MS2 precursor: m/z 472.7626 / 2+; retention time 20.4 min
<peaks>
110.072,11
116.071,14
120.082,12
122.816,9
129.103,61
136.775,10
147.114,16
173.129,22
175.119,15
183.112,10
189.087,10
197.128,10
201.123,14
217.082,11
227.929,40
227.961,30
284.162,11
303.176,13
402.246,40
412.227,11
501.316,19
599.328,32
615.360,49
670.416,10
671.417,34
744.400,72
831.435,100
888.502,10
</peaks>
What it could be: {"LSENVVQR": "almost certain, 99%"}
Cleavages seen: 7 of 7
Residues whose order the peaks leave open: none
What each peak is:
831.435  y7
744.400  y6
615.360  y5
402.246  y3
173.129  a2
501.316  y4
175.119  y1
201.123  b2
303.176  y2
217.082  internal SE
189.087  internal SE-CO
183.112  b2-H2O

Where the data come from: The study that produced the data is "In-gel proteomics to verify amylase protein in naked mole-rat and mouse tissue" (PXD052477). The study covers Mus musculus and Heterocephalus glaber. The protease used was trypsin. The peptide ions were fragmented by HCD; the mass spectrometer was Orbitrap Exploris 480.